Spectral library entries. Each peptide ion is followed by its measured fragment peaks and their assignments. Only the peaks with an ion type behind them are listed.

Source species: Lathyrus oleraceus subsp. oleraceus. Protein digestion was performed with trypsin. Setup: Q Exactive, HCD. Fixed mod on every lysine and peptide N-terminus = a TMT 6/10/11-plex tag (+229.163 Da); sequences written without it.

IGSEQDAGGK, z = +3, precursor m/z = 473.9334
{159.076, 9}[internal DA-CO]  {187.071, 3}[internal DA]  {217.152, 5}[y2^2+]  {230.170, 100}[intact tag]  {244.092, 9}[internal QD]  {315.259, 19}[a1]  {343.254, 28}[b1]  {376.275, 27}[y1]
{400.275, 40}[b2]  {433.297, 35}[y2]  {459.313, 21}[a3]  {469.297, 29}[b3-H2O]  {487.307, 46}[b3]  {490.318, 87}[y3]  {561.356, 17}[y4]  {588.355, 27}[a4]
{598.343, 6}[b4-H2O]  {616.349, 40}[b4]  {676.380, 6}[y5]  {716.415, 8}[a5]  {744.412, 7}[b5]  {859.436, 18}[b6]
Assignment confidence: 0.99

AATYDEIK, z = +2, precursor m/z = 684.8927
{136.075, 5}[imm. Y]  {173.092, 2}[internal AT]  {230.170, 100}[intact tag]  {245.077, 3}[internal DE]  {273.212, 27}[a1]  {279.098, 2}[internal YD]  {301.207, 37}[b1]  {344.249, 12}[a2]
{359.250, 2}[y1-NH3]  {372.244, 27}[b2]  {376.275, 37}[y1]  {380.144, 3}[internal TYD]  {408.140, 3}[internal YDE]  {445.297, 7}[a3]  {455.281, 4}[b3-H2O]  {473.292, 20}[b3]
{489.360, 15}[y2]  {600.392, 4}[y3-H2O]  {608.358, 5}[a4]  {618.402, 18}[y3]  {636.354, 5}[b4]  {675.885, 3}[prec-H2O^2+]  {733.372, 2}[b5-H2O]  {733.430, 9}[y4]
{751.382, 39}[b5]  {852.430, 7}[a6]  {880.425, 22}[b6]  {896.494, 8}[y5]  {965.509, 2}[a7]  {993.510, 5}[b7]  {997.536, 5}[y6]  {1068.574, 5}[y7]
Assignment confidence: 0.99

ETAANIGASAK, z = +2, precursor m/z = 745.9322
{158.093, 3}[internal AN-CO]  {173.092, 3}[internal TA]  {186.088, 3}[internal AN]  {230.170, 100}[intact tag]  {331.217, 23}[a1]  {359.212, 41}[b1]  {376.276, 24}[y1]  {432.266, 8}[a2]
{442.250, 4}[b2-H2O]  {447.312, 10}[y2]  {460.260, 24}[b2]  {503.304, 8}[a3]  {513.289, 4}[b3-H2O]  {531.297, 26}[b3]  {534.345, 13}[y3]  {574.342, 4}[a4]
{602.334, 20}[b4]  {605.384, 8}[y4]  {662.403, 23}[y5]  {688.386, 4}[a5]  {716.378, 26}[b5]  {736.921, 3}[prec-H2O^2+]  {775.487, 8}[y6]  {801.470, 3}[a6]
{829.464, 8}[b6]  {886.487, 7}[b7]  {889.533, 4}[y7]  {957.522, 3}[b8]  {960.574, 4}[y8]  {1031.608, 4}[y9]  {1115.602, 3}[b10]  {1132.652, 3}[y10]
Assignment confidence: 0.99

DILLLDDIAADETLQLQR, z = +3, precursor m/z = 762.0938
{158.092, 11}[y1-NH3]  {175.119, 35}[y1]  {185.128, 10}[internal IA]  {201.123, 9}[internal LD-CO]  {229.119, 15}[internal LD]  {230.170, 26}[intact tag]  {258.108, 9}[internal AAD]  {303.178, 12}[y2]
{345.198, 21}[b1]  {458.282, 43}[b2]  {571.365, 100}[b3]  {684.450, 84}[b4]  {887.495, 26}[y7]  {1027.593, 57}[b7]  {1073.555, 20}[y9]  {1144.598, 15}[y10]
Assignment confidence: 0.99

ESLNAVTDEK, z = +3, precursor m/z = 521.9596
{173.128, 3}[internal SL-CO]  {189.087, 5}[internal TD-CO]  {199.071, 3}[internal TD-H2O]  {201.123, 4}[internal SL]  {217.082, 8}[internal TD]  {230.170, 54}[intact tag]  {331.218, 7}[a1]  {359.213, 19}[b1]
{376.275, 48}[y1]  {418.250, 5}[a2]  {428.234, 5}[b2-H2O]  {446.245, 54}[b2]  {487.308, 11}[y2-H2O]  {505.318, 45}[y2]  {531.334, 13}[a3]  {541.318, 5}[b3-H2O]
{559.329, 44}[b3]  {602.334, 2}[y3-H2O]  {620.345, 23}[y3]  {645.375, 14}[a4]  {673.371, 100}[b4]  {703.382, 4}[y4-H2O]  {716.414, 17}[a5]  {721.393, 27}[y4]
{726.396, 2}[b5-H2O]  {744.408, 29}[b5]
Assignment confidence: 0.99